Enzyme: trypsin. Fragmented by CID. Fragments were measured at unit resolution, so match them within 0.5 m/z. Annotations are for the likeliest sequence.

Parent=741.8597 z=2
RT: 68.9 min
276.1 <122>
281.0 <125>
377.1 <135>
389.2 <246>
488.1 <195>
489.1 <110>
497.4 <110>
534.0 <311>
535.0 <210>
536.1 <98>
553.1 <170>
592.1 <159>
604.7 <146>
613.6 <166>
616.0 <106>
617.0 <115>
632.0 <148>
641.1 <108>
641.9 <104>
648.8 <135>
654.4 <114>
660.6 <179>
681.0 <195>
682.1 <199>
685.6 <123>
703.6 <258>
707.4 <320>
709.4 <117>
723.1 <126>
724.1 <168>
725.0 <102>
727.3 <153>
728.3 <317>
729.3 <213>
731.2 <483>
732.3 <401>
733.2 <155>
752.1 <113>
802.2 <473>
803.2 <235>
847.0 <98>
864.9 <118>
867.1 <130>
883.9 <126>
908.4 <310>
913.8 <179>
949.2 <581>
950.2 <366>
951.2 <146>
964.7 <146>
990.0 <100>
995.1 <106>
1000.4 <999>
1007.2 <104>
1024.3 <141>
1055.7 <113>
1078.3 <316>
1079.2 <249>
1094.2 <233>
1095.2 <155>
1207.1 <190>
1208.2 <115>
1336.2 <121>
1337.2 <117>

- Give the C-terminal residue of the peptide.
  Lysine (K)

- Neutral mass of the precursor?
  Taking the proton mass 1.00728 off the m/z and then multiplying by 2 gives 1481.705 Da.

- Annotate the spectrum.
  y2 +EK (276.1); y3 +L (389.2); y4 +V (488.1); y5 +Q (616.0); y6 +D (731.2); y7 +A (802.2); y8 +F (949.2); y9 +E (1078.3); y11²⁺ +AF (648.8); b5 (534.0); b6 +F (681.0); b7 +A (752.1); b8 +D (867.1); b9 +Q (995.1); b10 +V (1094.2); b11 +L (1207.1); a4 (377.1); y7+i (803.2); y8+i (950.2); y9+i (1079.2); b10+i (1095.2); b11+i (1208.2)

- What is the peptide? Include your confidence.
  ADAFEFADQVLEK
Confidence: secure, 99%

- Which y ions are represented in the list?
  y2, y3, y4, y5, y6, y7, y8, y9 and y11.

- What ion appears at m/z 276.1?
  m/z 276.1 is labelled y2, which refers to the last 2 residues (EK), charge 1+.

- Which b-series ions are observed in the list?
  b5, b6, b7, b8, b9, b10 and b11.